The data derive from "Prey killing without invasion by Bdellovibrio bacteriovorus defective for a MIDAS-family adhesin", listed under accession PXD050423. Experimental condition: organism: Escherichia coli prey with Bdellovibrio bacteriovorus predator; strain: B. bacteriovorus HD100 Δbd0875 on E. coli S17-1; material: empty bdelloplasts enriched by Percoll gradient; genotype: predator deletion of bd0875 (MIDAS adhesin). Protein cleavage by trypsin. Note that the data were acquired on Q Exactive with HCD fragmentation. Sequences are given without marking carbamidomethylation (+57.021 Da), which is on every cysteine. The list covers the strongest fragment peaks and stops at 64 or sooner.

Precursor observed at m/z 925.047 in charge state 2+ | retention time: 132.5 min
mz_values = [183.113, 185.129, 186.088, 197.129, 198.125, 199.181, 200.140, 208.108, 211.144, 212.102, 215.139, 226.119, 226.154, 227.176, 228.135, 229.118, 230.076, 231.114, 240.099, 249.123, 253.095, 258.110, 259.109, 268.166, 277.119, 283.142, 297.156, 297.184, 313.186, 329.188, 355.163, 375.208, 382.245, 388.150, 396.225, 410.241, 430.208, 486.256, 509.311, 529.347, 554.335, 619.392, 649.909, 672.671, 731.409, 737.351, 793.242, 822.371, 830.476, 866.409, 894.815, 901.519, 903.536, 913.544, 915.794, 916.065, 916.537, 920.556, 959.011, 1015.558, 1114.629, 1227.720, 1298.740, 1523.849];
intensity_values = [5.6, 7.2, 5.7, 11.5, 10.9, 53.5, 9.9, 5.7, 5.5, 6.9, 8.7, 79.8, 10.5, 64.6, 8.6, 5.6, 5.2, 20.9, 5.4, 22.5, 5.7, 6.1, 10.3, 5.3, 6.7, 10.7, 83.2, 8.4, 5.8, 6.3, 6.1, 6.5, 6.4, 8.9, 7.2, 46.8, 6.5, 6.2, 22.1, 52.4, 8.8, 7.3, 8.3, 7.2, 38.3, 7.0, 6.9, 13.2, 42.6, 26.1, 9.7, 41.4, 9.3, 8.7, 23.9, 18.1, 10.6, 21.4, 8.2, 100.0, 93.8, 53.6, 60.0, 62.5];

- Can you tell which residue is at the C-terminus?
  Arginine (R).

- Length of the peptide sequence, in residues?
  18 residues in total.

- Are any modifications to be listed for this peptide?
  No, nothing to report.

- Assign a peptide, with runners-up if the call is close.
    IIVPQALVNAVSDALVAR	firm, 99%

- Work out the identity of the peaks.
  - 529.347: y5
- 731.409: y7
- 830.476: y8
- 901.519: y9
- 1015.558: y10
- 1114.629: y11
- 1227.720: y12
- 1298.740: y13
- 1523.849: y15
- 227.176: b2
- 199.181: a2
- 916.537: parent-NH3^2
- 185.129: internal AL
- 186.088: internal NA
- 197.129: internal VP
- 198.125: internal PQ-CO
- 226.119: internal PQ
- 297.156: internal PQA
- 313.186: internal QAL
- 396.225: internal VPQA
- 410.241: internal PQAL
- 509.311: internal PQALV

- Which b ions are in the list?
  b2.

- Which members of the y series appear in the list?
  y5, y7, y8, y9, y10, y11, y12, y13 and y15.

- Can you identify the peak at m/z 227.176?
  It is b2 at m/z 227.176: the first 2 residues (II), charge 1+.